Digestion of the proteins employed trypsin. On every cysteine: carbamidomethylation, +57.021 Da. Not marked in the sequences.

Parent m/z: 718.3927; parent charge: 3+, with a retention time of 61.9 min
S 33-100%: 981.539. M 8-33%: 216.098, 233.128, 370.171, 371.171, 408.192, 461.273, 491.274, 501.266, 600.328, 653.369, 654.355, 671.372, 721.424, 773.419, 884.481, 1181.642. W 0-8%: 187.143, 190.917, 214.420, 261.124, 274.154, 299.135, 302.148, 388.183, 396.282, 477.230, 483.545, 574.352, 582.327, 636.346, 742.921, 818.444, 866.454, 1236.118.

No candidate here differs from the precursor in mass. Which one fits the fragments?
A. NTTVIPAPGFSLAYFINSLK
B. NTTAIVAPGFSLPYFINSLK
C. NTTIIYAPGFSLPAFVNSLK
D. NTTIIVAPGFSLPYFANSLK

B. The b and y ions that match come to 5 for A, 12 for B, 2 for C and 2 for D.

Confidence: very strong, 99%
Annotated peaks: 216.098 [b2] | 233.128 [internal-PY-CO] | 261.124 [internal-PY] | 299.135 [b3-H2O] | 302.148 [internal-PGF] | 370.171 [b4-H2O] | 388.183 [b4] | 408.192 [internal-PYF] | 461.273 [y4] | 491.274 [y8 2+] | 501.266 [b5] | 574.352 [y5] | 582.327 [b6-H2O] | 600.328 [b6] | 653.369 [b7-H2O] | 671.372 [b7] | 721.424 [y6] | 818.444 [y15-NH3 2+] | 884.481 [y7] | 981.539 [y8] | 1181.642 [y10]